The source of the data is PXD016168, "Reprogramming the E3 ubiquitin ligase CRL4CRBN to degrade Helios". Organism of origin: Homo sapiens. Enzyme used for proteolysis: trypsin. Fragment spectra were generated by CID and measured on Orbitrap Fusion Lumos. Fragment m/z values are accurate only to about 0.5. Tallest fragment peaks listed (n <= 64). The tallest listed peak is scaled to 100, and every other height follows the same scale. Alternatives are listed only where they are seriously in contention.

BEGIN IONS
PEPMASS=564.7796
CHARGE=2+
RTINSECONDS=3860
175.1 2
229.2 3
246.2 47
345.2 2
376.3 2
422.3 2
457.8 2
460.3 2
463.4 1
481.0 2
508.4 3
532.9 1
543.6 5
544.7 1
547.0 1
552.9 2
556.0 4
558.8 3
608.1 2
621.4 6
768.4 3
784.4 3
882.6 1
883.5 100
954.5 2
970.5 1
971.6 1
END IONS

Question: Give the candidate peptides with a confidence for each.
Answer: (tmt)-DFEFDAR
Match probability: 99%

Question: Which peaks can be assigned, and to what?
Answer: 175.1: y1 | 246.2: y2 | 508.4: y4 | 784.4: y6 | 345.2: b1 | 621.4: b3 | 768.4: b4 | 883.5: b5 | 954.5: b6 | 229.2: y2-NH3 | 556.0: prec-H2O(2+)